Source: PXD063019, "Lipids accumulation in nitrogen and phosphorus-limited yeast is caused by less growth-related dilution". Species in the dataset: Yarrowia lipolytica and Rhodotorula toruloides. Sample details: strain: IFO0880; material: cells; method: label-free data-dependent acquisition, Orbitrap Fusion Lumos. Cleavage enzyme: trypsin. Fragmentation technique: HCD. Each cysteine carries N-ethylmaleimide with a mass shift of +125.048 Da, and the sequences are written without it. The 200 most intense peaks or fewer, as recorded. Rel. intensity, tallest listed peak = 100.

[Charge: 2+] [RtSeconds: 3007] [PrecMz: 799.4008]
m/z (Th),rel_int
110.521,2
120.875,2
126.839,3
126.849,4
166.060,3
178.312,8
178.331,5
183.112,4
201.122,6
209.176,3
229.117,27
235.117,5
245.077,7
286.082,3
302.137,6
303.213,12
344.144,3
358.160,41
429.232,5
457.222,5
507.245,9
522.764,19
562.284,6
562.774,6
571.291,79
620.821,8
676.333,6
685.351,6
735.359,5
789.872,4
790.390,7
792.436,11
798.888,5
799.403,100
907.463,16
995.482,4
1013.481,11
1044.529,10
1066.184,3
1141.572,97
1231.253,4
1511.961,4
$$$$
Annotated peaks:
303.21: y2+ +RK
792.44: y6+
907.46: y7+ +D
1044.53: y8+ +H
522.76: y8++
1141.57: y9+ +P
571.29: y9++
620.82: y10++ +V
685.35: y11++ +E
229.12: b2+ +LD
358.16: b3+ +E
457.22: b4+ +V
562.28: y9-H2O++
562.77: y9-NH3++
676.33: y11-H2O++
201.12: a2+
429.23: a4+
790.39: precursor-H2O++
799.40: precursor++
235.12: PH internal
245.08: DE internal
344.14: DEV internal
Ranking:
- LDEVPHDNLFDRK (prob. 99%)
Modifications: none | Chemical formula: C70H108N20O23 | Intensity explained: 84% | Cleavages seen: 7 of 12 | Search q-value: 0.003 | Specificity: one end was not made by the enzyme | Residues the ladder does not order: L1-D2, N8-D11, R12-K13